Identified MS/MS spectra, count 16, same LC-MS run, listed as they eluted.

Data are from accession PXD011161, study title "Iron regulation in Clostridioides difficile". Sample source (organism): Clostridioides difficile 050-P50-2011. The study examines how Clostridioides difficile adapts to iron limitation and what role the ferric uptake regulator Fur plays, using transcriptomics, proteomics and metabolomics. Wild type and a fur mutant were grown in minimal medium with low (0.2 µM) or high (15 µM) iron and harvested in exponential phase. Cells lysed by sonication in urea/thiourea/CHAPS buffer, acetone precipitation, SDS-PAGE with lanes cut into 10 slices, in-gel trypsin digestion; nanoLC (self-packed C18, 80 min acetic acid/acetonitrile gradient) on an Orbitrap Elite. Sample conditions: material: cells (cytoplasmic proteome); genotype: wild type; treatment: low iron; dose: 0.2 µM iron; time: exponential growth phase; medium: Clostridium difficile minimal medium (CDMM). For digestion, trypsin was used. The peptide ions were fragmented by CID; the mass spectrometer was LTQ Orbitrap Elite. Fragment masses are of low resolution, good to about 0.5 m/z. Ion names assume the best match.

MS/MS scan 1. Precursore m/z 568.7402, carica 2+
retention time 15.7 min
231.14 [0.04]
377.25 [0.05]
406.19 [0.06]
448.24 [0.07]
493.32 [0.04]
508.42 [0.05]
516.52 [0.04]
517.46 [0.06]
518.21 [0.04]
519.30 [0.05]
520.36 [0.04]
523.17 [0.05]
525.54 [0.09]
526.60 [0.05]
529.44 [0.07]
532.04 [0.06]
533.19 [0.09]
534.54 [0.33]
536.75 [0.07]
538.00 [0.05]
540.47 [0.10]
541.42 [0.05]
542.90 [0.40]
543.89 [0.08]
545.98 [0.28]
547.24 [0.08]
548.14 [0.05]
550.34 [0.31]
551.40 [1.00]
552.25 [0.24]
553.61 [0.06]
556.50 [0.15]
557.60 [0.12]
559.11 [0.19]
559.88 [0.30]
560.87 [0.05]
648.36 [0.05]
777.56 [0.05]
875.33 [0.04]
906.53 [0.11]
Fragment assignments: 377.25: y3 +DSR, 448.24: y4 +A, 519.30: y5 +A, 648.36: y6 +E, 906.53: y8 +EE, 518.21: y9++ +E, 231.14: b2 +TE, 875.33: b8, 559.88: precursor-H2O++
Rank 1: TEEEEAADSR - 90%
Theoretical neutral mass: 1135.4629 Da | Explained intensity: 15% | Protein: Magnesium-transporting ATPase, P-type 1 (mgtB, A0A9X8RMH2) | Neutral mass: 1135.466 Da

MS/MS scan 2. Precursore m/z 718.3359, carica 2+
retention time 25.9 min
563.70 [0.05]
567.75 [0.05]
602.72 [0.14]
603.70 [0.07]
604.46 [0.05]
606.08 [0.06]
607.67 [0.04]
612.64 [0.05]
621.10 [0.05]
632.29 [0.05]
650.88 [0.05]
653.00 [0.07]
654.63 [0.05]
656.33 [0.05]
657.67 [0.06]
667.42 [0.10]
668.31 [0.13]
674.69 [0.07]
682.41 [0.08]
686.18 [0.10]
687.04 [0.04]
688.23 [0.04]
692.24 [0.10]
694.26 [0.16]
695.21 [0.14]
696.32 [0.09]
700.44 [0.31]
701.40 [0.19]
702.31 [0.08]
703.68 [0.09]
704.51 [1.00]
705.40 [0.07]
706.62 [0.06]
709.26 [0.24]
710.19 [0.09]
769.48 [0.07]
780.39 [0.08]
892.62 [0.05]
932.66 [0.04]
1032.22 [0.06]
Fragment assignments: 667.42: y7, 780.39: y8 +L, 602.72: y12++, 656.33: b6, 769.48: b7 +L, 709.26: precursor-H2O++
Rank 1: MTATNHLGTSGMSK - 90%
Theoretical neutral mass: 1434.6595 Da | Explained intensity: 16% | Neutral mass: 1434.657 Da

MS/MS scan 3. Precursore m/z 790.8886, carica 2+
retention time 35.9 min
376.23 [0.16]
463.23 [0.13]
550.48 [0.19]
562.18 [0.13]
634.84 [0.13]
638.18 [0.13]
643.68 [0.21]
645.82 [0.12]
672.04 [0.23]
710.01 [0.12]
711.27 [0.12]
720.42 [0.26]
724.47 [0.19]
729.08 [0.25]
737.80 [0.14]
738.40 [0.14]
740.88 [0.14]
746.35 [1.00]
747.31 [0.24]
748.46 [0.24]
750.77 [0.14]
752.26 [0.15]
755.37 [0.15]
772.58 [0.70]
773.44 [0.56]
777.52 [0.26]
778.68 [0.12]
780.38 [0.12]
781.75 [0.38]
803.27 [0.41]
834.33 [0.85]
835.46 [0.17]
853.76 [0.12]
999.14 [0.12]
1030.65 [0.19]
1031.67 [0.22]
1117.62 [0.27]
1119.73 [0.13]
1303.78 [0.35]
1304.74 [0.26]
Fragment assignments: 463.23: b4, 834.33: b7 +EEL, 781.75: precursor-H2O++, 835.46: b7 M+1
Rank 1: FEDAEELISALSEK - 90%
Theoretical neutral mass: 1579.7617 Da | Explained intensity: 15% | Protein: protein adenylyltransferase (fic, A0AB74QI54) | Neutral mass: 1579.763 Da

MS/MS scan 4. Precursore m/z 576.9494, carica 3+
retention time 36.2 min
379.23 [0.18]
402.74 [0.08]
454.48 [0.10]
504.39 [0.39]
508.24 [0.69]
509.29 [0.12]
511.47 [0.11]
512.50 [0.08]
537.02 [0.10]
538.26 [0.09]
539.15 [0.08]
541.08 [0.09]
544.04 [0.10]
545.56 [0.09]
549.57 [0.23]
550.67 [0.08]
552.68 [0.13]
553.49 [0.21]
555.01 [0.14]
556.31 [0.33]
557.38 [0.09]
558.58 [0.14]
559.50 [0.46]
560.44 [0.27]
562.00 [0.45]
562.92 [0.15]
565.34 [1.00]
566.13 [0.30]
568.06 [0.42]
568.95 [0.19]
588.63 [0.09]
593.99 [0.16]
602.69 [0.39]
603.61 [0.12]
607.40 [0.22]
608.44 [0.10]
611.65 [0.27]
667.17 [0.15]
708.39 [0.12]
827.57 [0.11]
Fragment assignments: 379.23: y3 +GM[Oxidation]R, 508.24: y4 +E, 607.40: y5 +V, 708.39: y6 +T, 565.34: b5, 454.48: b8++ +LND, 511.47: b9++ +N, 562.00: b10++ +T, 611.65: b11++ +V, 509.29: y4 M+1, 608.44: y5 M+1
Rank 1: VTHINLNDNTVEGM[Oxidation]R - 90%
Theoretical neutral mass: 1727.8261 Da | Explained intensity: 39% | Neutral mass: 1727.826 Da

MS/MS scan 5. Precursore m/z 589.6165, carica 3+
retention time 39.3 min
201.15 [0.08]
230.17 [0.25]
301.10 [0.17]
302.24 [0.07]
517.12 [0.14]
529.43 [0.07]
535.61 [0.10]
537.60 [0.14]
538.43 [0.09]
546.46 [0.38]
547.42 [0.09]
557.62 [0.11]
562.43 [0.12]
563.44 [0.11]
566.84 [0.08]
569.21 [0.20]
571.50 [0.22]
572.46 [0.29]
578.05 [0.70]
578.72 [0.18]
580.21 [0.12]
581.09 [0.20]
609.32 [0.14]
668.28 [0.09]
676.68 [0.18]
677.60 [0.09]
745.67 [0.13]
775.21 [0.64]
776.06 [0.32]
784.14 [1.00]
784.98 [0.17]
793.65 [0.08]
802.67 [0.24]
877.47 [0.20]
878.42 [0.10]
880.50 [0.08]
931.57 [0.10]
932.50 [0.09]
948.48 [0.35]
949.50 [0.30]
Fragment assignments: 609.32: y5, 880.50: y8 +GDV, 546.46: y10++ +PN, 676.68: y12++ +NM[Oxidation], 784.14: y14++ +TI, 529.43: b5, 580.21: b11++, 775.21: b14++ +NNY
Rank 1: TVTINM[Oxidation]PNGDVNNYAK - 90%
Theoretical neutral mass: 1765.8305 Da | Explained intensity: 32% | Neutral mass: 1765.828 Da

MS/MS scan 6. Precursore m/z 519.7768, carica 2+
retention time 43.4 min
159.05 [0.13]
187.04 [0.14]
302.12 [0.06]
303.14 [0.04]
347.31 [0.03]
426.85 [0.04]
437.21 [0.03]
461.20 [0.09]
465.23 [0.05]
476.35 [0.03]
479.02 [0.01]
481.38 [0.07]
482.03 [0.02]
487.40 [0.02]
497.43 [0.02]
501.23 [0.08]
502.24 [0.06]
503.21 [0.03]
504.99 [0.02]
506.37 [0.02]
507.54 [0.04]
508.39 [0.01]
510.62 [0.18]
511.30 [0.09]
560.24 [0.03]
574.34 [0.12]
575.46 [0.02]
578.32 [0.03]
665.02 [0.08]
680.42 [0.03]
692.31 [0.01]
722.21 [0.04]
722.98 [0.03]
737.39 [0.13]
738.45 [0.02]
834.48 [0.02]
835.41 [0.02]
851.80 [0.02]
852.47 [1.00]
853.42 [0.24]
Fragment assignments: 347.31: y3 +SIK, 461.20: y4 +N, 574.34: y5 +I, 737.39: y6 +Y, 852.47: y7 +D, 426.85: y7++, 476.35: y8++ +V, 187.04: b2 +SV, 302.12: b3 +D, 465.23: b4 +Y, 578.32: b5 +I, 692.31: b6 +N, 835.41: y7-NH3, 560.24: b5-H2O, 159.05: a2, 437.21: a4, 510.62: precursor-H2O++, 575.46: y5 M+1, 738.45: y6 M+1, 853.42: y7 M+1
Rank 1: SVDYINSIK - 99%
Theoretical neutral mass: 1037.5393 Da | Explained intensity: 77% | Protein: Chromosome partition protein Smc (smc, A0AB74R098) | Neutral mass: 1037.539 Da

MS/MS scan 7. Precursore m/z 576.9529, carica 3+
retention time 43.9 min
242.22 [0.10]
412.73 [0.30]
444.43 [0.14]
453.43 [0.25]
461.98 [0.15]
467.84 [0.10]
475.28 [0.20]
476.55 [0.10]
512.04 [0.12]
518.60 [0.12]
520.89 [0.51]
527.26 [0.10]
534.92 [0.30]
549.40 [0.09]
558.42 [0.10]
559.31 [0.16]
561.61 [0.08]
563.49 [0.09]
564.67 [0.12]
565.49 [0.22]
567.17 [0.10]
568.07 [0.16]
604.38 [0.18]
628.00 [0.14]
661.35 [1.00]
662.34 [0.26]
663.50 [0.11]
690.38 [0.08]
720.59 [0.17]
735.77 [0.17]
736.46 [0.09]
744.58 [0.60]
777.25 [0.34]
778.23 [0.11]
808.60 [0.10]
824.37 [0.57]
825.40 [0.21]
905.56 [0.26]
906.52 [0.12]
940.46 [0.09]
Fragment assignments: 475.28: y4, 604.38: y5 +E, 661.35: y6 +G, 824.37: y7 +Y, 412.73: y7++, 744.58: y13++, 808.60: y14++ +K, 242.22: b2 +IK, 527.26: b5 +IGD, 690.38: b6 +Y, 777.25: b7 +S, 905.56: b8 +Q, 453.43: b8++, 534.92: b9++ +Y, 563.49: b10++ +G, 628.00: b11++ +E, 444.43: b8-H2O++, 662.34: y6 M+1, 778.23: b7 M+1, 825.40: y7 M+1, 906.52: b8 M+1
Rank 1: IKIGDYSQYGEAQEK - 99%
Theoretical neutral mass: 1727.8366 Da | Explained intensity: 66% | Neutral mass: 1727.837 Da

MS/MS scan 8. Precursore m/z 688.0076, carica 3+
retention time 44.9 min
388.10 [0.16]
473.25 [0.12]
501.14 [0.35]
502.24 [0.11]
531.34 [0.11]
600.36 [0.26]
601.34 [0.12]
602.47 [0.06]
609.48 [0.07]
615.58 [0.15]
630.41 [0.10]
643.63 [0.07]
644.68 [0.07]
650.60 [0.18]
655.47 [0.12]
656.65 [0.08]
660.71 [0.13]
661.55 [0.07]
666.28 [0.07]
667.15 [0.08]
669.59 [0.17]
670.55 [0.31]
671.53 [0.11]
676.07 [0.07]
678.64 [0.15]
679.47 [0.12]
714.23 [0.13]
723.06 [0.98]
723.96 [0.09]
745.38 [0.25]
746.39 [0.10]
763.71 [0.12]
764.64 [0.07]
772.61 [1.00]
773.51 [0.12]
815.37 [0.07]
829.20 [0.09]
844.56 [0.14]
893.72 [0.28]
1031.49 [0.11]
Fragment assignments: 531.34: y4, 630.41: y5 +V, 745.38: y6 +D, 844.56: y7 +V, 615.58: y10++ +KEQ, 723.06: y12++ +SQ, 772.61: y13++ +V, 829.20: y14++ +I, 893.72: y15++ +E, 670.55: y11-H2O++, 388.10: b3-H2O, 501.14: b4-H2O, 600.36: b5-H2O, 815.37: b7-H2O, 650.60: b11-H2O++, 502.24: b4-H2O M+1, 601.34: b5-H2O M+1, 746.39: y6 M+1
Rank 1: EM[Oxidation]EIVSQKEQVDVNELR - 99%
Theoretical neutral mass: 2061.0048 Da | Explained intensity: 68% | Protein: Phosphomethylpyrimidine synthase (thiC, Q186R0) | Neutral mass: 2061.001 Da

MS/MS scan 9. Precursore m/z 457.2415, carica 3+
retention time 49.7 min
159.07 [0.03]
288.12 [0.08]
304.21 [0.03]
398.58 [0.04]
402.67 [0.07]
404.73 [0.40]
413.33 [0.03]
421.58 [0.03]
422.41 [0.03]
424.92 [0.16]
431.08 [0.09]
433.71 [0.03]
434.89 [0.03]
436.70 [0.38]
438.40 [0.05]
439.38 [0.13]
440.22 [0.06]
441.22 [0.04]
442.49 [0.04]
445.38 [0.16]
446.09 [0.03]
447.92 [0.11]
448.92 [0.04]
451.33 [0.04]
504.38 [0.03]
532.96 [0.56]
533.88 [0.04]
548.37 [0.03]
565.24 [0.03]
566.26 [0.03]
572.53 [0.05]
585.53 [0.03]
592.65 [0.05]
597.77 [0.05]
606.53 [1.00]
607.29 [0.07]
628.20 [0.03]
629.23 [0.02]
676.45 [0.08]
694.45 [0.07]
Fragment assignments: 304.21: y2 +ER, 504.38: y4 +SL, 402.67: y7++ +KGD, 532.96: y9++ +FI, 606.53: y10++ +F, 404.73: y10+++, 159.07: b2 +GT, 566.26: b5 +FFI, 694.45: b6 +K, 433.71: b8++ +GD, 288.12: b3-H2O, 548.37: b5-H2O, 424.92: b8-H2O++
Rank 1: GTFFIKGDSLER - 99%
Theoretical neutral mass: 1368.7038 Da | Explained intensity: 59% | Neutral mass: 1368.703 Da

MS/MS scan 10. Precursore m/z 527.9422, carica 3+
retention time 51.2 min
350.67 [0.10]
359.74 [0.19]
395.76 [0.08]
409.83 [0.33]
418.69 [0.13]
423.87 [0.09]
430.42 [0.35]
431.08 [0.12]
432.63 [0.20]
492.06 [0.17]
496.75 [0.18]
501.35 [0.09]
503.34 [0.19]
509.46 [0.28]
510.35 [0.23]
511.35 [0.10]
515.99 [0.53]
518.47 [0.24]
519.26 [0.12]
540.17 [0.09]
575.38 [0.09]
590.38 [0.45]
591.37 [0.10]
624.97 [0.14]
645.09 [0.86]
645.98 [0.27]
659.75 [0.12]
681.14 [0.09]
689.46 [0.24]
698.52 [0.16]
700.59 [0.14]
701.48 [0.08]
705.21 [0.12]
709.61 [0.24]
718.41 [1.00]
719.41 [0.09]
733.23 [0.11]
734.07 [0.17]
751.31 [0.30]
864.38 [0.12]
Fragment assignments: 503.34: y5, 590.38: y6 +S, 718.41: y7 +Q, 359.74: y7++, 698.52: y14++, 751.31: b8, 864.38: b9 +I, 432.63: b9++, 496.75: b10++ +Q, 540.17: b11++ +S, 423.87: b9-H2O++, 591.37: y6 M+1, 719.41: y7 M+1
Rank 1: VSASFSDGIQSGSLVK - 90%
Theoretical neutral mass: 1580.8046 Da | Explained intensity: 36% | Neutral mass: 1580.805 Da

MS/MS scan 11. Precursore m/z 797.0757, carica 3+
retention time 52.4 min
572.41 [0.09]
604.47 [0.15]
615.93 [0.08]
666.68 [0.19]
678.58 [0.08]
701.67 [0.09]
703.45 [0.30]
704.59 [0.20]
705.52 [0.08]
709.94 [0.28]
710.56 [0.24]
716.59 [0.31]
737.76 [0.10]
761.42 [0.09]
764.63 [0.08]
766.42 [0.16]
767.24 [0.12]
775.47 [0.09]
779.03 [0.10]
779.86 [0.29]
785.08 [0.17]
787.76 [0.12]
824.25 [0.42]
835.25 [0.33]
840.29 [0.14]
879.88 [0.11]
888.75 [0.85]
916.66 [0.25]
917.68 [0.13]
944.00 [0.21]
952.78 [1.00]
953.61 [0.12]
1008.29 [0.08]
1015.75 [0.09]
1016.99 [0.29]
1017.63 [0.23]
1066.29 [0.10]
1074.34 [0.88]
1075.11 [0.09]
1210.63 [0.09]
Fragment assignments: 604.47: y5, 703.45: y6 +V, 916.66: y8 +NV, 1015.75: y9 +V, 572.41: y10++ +K, 615.93: y11++ +S, 666.68: y12++ +T, 709.94: y13++ +S, 766.42: y14++ +L, 824.25: y15++ +D, 888.75: y16++ +E, 952.78: y17++ +Q, 1016.99: y18++ +E, 678.58: y18+++, 1074.34: y19++ +N, 716.59: y19+++, 737.76: b13++, 1008.29: y18-H2O++, 835.25: b15-H2O++, 917.68: y8 M+1
Rank 1: EINEQEDLSTSKVNVVQDTLK - 99%
Theoretical neutral mass: 2388.2020 Da | Explained intensity: 69% | Neutral mass: 2388.205 Da

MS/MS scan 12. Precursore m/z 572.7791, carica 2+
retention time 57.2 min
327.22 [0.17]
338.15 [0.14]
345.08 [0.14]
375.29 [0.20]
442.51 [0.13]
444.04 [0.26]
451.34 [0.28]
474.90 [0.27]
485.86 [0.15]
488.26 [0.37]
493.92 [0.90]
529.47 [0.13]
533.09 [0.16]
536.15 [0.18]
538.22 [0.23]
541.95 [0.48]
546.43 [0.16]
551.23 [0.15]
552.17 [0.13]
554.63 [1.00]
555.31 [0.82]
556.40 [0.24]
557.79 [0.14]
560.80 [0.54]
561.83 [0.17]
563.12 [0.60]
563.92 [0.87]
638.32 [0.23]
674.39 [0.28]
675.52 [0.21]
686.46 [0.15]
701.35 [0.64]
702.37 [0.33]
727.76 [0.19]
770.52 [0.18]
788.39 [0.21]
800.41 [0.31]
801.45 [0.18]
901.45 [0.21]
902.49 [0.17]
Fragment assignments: 375.29: y3 +MPK, 538.22: y4 +Y, 701.35: y5 +Y, 800.41: y6 +V, 493.92: y7++ +W, 345.08: b3 +GTW, 770.52: b6 +VYY, 901.45: b7 +M, 327.22: b3-H2O, 563.92: precursor-H2O++, 702.37: y5 M+1, 801.45: y6 M+1
Rank 1: GTWVYYMPK - 99%
Theoretical neutral mass: 1143.5423 Da | Explained intensity: 35% | Neutral mass: 1143.544 Da

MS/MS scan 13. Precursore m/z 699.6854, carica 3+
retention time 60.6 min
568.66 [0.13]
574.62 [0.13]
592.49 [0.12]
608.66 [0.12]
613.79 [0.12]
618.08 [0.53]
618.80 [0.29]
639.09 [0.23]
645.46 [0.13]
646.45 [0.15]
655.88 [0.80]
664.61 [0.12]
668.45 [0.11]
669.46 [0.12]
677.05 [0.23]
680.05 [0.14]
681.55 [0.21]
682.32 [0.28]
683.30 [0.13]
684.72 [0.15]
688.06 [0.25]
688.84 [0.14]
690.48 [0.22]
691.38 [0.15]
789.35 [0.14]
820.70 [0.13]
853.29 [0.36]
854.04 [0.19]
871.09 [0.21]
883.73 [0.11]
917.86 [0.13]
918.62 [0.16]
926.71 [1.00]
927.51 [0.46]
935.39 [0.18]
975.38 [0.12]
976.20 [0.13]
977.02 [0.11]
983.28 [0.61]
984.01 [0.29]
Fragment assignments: 646.45: y6, 871.09: y17++, 935.39: b9, 926.71: b19++, 976.20: b20++ +V
Rank 1: DAGITQSYVVGGESSISEAVK - 90%
Theoretical neutral mass: 2096.0273 Da | Explained intensity: 18% | Neutral mass: 2096.034 Da

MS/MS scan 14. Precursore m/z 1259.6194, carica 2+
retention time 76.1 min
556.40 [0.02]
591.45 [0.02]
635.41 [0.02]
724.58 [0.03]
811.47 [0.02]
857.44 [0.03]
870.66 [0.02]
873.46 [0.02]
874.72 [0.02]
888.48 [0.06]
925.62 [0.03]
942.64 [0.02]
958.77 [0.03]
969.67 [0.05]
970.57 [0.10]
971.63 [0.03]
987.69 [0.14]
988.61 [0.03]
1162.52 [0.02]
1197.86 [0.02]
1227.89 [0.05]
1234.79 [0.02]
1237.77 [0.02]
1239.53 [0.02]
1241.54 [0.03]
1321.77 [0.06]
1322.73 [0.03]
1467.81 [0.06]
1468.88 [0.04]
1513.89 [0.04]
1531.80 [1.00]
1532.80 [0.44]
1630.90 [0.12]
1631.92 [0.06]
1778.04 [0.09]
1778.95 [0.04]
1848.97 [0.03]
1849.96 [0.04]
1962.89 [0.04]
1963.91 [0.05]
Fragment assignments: 591.45: y5, 811.47: y7 +GY, 958.77: y8 +F, 1234.79: y10 +EM[Oxidation], 1321.77: y11 +S, 1531.80: y13 +PL, 1630.90: y14 +V, 1778.04: y15 +F, 1848.97: y16 +A, 1962.89: y17 +N, 556.40: b6, 888.48: b9 +NAF, 987.69: b10 +V, 1197.86: b12 +PL, 1513.89: y13-H2O, 724.58: b8-NH3, 870.66: b9-H2O, 969.67: b10-H2O, 970.57: b10-NH3, 971.63: b10-NH3 M+1, 988.61: b10 M+1, 1322.73: y11 M+1, 1532.80: y13 M+1, 1631.92: y14 M+1, 1778.95: y15 M+1, 1849.96: y16 M+1, 1963.91: y17 M+1
Rank 1: SGAQVINAFVPLSEM[Oxidation]FGYSTDLR - 90%
Theoretical neutral mass: 2517.2210 Da | Explained intensity: 87% | Protein: Elongation factor G (fusA, Q18CF4) | Neutral mass: 2517.224 Da

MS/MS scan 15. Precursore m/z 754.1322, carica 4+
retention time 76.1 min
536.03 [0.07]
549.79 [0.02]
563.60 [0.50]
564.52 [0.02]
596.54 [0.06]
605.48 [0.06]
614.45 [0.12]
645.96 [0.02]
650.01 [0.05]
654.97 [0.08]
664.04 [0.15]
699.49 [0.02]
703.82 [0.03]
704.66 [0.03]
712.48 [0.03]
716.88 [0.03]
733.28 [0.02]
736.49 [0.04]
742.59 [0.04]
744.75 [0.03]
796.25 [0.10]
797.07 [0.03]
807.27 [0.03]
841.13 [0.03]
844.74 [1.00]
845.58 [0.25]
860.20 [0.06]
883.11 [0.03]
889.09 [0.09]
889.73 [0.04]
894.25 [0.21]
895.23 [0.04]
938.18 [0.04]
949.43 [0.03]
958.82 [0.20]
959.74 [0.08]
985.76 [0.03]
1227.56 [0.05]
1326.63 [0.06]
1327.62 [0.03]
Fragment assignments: 796.25: y15++, 844.74: y16++ +P, 563.60: y16+++, 894.25: y17++ +V, 958.82: y18++ +E, 889.09: y25+++, 549.79: b10++, 1227.56: b11 +E, 614.45: b11++, 1326.63: b12 +V, 664.04: b12++, 712.48: b13++ +P, 654.97: b12-H2O++, 1327.62: b12 M+1
Rank 1: DSM[Oxidation]SGTFKDIEVPPTLVSFAVDTVDAKK - 90%
Theoretical neutral mass: 3012.5002 Da | Explained intensity: 69% | Neutral mass: 3012.500 Da

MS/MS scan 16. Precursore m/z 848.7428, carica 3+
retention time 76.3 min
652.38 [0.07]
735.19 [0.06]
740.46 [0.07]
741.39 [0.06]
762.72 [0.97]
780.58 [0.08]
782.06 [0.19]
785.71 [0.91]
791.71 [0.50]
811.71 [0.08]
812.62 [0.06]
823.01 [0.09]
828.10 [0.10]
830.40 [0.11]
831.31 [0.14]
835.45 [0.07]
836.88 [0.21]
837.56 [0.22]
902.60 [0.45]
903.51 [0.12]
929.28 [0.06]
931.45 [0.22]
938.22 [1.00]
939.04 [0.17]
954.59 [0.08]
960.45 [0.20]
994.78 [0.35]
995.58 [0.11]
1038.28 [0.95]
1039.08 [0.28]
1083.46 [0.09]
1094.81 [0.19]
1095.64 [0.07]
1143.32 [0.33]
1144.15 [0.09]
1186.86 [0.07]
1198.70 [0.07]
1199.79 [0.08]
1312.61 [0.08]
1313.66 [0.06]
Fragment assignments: 740.46: y6, 1083.46: y9 +DID, 1198.70: y10 +D, 1312.61: y11 +N, 782.06: y13++ +HI, 902.60: y15++ +LQ, 938.22: y16++ +A, 994.78: y17++ +I, 1038.28: y18++ +S, 1094.81: y19++ +I, 1143.32: y20++ +P, 762.72: y20+++, 1186.86: y21++ +S, 791.71: y21+++, 1199.79: b22++, 652.38: b7-H2O, 954.59: a10, 1313.66: y11 M+1
Rank 1: GDSPISIALQHINDDIDFTSEEK - 99%
Theoretical neutral mass: 2543.2027 Da | Explained intensity: 61% | Neutral mass: 2543.207 Da